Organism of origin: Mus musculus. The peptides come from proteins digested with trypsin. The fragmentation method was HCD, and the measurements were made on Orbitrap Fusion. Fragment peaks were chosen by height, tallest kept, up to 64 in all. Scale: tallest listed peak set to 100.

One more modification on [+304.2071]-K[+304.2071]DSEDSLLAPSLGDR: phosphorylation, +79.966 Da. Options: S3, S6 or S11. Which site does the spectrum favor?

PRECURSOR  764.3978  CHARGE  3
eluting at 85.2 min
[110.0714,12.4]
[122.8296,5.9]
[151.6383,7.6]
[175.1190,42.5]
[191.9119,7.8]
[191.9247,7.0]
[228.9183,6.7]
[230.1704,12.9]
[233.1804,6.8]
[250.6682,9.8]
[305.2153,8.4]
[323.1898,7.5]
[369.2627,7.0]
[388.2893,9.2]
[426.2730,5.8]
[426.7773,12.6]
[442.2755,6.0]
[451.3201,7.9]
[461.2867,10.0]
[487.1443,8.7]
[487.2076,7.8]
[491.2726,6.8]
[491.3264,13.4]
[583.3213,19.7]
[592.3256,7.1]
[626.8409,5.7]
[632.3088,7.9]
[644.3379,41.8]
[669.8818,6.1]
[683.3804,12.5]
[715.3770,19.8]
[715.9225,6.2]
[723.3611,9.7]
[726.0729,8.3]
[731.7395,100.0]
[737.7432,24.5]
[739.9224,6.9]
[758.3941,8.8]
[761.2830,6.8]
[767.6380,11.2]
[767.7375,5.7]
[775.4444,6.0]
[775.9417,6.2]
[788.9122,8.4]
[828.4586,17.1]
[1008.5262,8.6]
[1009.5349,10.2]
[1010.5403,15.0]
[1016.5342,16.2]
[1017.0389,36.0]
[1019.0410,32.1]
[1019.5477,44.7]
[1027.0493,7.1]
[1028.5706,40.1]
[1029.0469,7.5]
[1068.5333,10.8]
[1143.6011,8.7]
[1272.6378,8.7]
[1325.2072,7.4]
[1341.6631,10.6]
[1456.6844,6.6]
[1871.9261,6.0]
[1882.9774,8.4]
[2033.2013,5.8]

With the modification on S3 there is a fit to b(3) at 1019.5477, y(10) at 1028.5706 and y(11) at 1143.6011; with it on S6 there is not. The site that agrees with y(6) at 644.3379, b(3) at 1019.5477 and y(10) at 1028.5706 is S3 and not S11. The site of modification is S3; the peptide is [+304.2071]-K[+304.2071]DS[+79.9663]EDSLLAPSLGDR.

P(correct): 99%
Fragment assignments: y(1) (175.1190), intact tag (305.2153), b(1)++ (369.2627), b(2)++ (426.7773), b(3)-H3PO4++ (461.2867), b(5)-H3PO4++ (583.3213), b(6)-H3PO4++ (626.8409), b(5)++ (632.3088), y(6) (644.3379), b(7)-H3PO4++ (683.3804), y(7) (715.3770), b(7)-H2O++ (723.3611), parent-H3PO4+++ (731.7395), b(8)-H3PO4++ (739.9224), parent-H2O+++ (758.3941), b(9)-H3PO4++ (775.4444), b(9)-H3PO4++ isotope (775.9417), b(8)++ (788.9122), y(8) (828.4586), b(3) (1019.5477), y(10) (1028.5706), y(11) (1143.6011), y(12) (1272.6378), y(13)-H3PO4 (1341.6631), y(14)-H3PO4 (1456.6844)